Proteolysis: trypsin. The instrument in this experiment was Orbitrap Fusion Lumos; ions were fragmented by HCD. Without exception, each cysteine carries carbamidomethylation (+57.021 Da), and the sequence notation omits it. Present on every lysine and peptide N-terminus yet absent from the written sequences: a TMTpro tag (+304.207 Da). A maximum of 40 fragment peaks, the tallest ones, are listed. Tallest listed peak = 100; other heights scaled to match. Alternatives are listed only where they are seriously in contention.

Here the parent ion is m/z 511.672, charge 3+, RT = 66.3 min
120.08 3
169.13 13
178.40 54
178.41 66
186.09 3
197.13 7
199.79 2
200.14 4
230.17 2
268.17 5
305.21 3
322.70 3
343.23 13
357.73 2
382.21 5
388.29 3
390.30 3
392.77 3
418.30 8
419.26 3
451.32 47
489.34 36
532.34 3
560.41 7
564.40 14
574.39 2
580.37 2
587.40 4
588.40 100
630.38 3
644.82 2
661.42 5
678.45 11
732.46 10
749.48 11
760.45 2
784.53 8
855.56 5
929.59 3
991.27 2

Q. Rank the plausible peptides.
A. IAVPVANLK (99%)

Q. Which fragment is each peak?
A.
451.32: y1
564.40: y2
678.45: y3
749.48: y4
418.30: b1
489.34: b2
588.40: b3
784.53: b5
855.56: b6
661.42: y3-NH3
732.46: y4-NH3
390.30: a1
560.41: a3
169.13: int. VP-CO
186.09: int. AN
197.13: int. VP
268.17: int. AVP
382.21: int. PVAN
305.21: whole tag

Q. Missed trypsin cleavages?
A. No missed sites.

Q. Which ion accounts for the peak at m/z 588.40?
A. m/z 588.40 is due to b3, that is, the first 3 residues (IAV), charge 1+.